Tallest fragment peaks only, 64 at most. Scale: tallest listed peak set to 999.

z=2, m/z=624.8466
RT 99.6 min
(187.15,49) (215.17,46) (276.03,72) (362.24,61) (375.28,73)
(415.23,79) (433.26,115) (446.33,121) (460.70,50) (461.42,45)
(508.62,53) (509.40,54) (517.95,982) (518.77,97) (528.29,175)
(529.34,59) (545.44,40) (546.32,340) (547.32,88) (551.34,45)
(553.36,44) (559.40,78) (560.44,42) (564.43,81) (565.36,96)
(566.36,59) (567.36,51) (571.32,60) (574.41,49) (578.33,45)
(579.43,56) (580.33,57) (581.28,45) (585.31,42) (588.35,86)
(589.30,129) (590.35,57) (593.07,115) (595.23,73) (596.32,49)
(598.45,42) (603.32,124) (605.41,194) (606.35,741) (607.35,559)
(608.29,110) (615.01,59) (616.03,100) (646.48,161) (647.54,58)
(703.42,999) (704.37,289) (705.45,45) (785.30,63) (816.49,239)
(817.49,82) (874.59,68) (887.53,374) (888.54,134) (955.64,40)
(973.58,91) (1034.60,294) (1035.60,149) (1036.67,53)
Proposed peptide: TLM(+15.99)ALGSLAVT(+27.99)K
Assignment confidence: highly likely, 90%
Modified residues: oxidation on M3 and formylation on T11
Elemental formula: C54H97N13O18S
Calculated monoisotopic mass: 1247.6795 Da
Error: -0.7 ppm
Intensity explained: 62%
Bonds covered: 10 of 11
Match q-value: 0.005
Protein: Transgelin (TAGLN, Q01995)
Location: 129-140
Stretches of unproven order: T11-K12
Identified fragments: [(703.42, "y7"), (517.95, "y10^2"), (887.53, "y9"), (546.32, "b5"), (1034.60, "y10"), (704.37, "y7 isotope"), (816.49, "y8"), (528.29, "b5-18"), (646.48, "y6"), (1035.60, "y10 isotope"), (888.54, "y9 isotope"), (603.32, "b6"), (446.33, "y4"), (433.26, "b4"), (616.03, "precursor-18^2"), (565.36, "y11-18^2"), (973.58, "b10"), (547.32, "b5 isotope"), (817.49, "y8 isotope"), (415.23, "b4-18"), (559.40, "y5"), (375.28, "y3"), (874.59, "b9"), (362.24, "b3"), (647.54, "y6 isotope"), (574.41, "y11^2"), (187.15, "a2"), (215.17, "b2"), (585.31, "b6-18"), (955.64, "b10-18")]

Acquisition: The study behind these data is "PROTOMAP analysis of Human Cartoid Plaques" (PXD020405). The sample was prepared from Homo sapiens. Recorded for this sample: material: carotid atherosclerotic plaque tissue; clinical group: carotid atherosclerosis; method: SDS-PAGE in-gel tryptic digest, label-free LC-MS/MS; fraction: gel band 20. Cleavage enzyme: trypsin. Method used for fragmentation: CID. Expect fragment mass errors of up to 0.5 m/z.